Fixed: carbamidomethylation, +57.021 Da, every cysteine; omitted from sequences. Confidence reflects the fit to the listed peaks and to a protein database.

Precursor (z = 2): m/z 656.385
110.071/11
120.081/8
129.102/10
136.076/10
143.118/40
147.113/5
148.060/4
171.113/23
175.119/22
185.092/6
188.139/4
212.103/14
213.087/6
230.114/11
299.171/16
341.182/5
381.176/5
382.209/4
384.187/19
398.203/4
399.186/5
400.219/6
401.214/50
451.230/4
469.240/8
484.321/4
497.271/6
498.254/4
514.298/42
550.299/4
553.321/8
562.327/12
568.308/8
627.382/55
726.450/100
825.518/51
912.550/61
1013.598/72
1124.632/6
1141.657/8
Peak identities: 175.119 (y1 +R), 401.214 (y3 +PE), 514.298 (y4 +L), 627.382 (y5 +I), 726.450 (y6 +V), 825.518 (y7 +V), 912.550 (y8 +S), 1013.598 (y9 +T), 1141.657 (y10 +Q), 171.113 (b2 +GL), 299.171 (b3 +Q), 400.219 (b4 +T), 384.187 (y3-NH3), 497.271 (y4-NH3), 1124.632 (y10-NH3), 562.327 (y10-H2O 2+), 382.209 (b4-H2O), 469.240 (b5-H2O), 568.308 (b6-H2O), 143.118 (a2), 212.103 (int QT-H2O), 230.114 (int QT)
Call: GLQTSVVILPER
Conf.: confident
Bonds covered: 9 of 11; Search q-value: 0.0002; Neutral mass: 1310.755 Da; Peptide ends: one end was not made by the enzyme

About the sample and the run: Proteins were proteolysed with trypsin. Instrument: Orbitrap Exploris 480 (fragmentation by HCD).